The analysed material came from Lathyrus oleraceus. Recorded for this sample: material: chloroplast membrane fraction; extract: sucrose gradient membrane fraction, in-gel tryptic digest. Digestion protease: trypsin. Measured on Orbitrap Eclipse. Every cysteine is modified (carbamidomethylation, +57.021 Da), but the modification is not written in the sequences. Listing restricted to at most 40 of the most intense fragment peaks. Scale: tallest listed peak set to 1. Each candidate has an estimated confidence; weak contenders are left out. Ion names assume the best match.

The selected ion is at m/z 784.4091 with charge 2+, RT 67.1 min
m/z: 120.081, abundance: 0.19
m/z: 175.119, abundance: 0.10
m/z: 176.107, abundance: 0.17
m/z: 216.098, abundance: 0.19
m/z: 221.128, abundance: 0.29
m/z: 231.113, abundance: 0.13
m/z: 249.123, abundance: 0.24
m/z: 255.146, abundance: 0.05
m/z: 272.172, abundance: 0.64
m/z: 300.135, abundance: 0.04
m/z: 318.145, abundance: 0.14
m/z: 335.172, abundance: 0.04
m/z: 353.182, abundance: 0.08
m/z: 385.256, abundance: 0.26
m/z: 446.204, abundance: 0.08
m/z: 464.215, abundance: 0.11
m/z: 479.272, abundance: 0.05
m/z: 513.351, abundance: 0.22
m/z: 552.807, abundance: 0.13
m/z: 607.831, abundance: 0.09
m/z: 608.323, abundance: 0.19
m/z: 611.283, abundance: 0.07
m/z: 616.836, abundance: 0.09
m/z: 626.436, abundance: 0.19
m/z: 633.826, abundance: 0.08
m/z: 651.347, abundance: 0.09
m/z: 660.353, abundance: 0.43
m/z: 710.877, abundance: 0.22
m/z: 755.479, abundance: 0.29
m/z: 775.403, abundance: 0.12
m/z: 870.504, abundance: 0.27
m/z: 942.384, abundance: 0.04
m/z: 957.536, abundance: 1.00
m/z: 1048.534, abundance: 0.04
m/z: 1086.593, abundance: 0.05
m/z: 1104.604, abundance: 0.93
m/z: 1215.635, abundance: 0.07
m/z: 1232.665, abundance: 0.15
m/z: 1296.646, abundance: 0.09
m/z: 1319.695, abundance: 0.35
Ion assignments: 175.119 (y1), 272.172 (y2), 385.256 (y3), 513.351 (y4), 626.436 (y5), 755.479 (y6), 870.504 (y7), 957.536 (y8), 479.272 (y8^2+), 1104.604 (y9), 552.807 (y9^2+), 1232.665 (y10), 616.836 (y10^2+), 1319.695 (y11), 660.353 (y11^2+), 710.877 (y12^2+), 249.123 (b2), 464.215 (b4), 611.283 (b5), 942.384 (b8), 1296.646 (b11), 255.146 (y2-NH3), 1086.593 (y9-H2O), 1215.635 (y10-NH3), 607.831 (y10-H2O^2+), 608.323 (y10-NH3^2+), 651.347 (y11-H2O^2+), 231.113 (b2-H2O), 318.145 (b3-H2O), 446.204 (b4-H2O), 221.128 (a2), 775.403 (precursor-H2O^2+), 216.098 (internal SQ), 120.081 (immonium F)
Proposed sequence: FTSQFSDEIKIPR
Conf.: confident, 99%
Not ruled out: -
Modifications: none | Chemical formula: C71H110N18O22 | Monoisotopic mass: 1566.8042 Da | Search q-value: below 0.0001 | Species: Pisum sativum | Neutral mass: 1566.804 Da | Order not fixed by the main ion series: none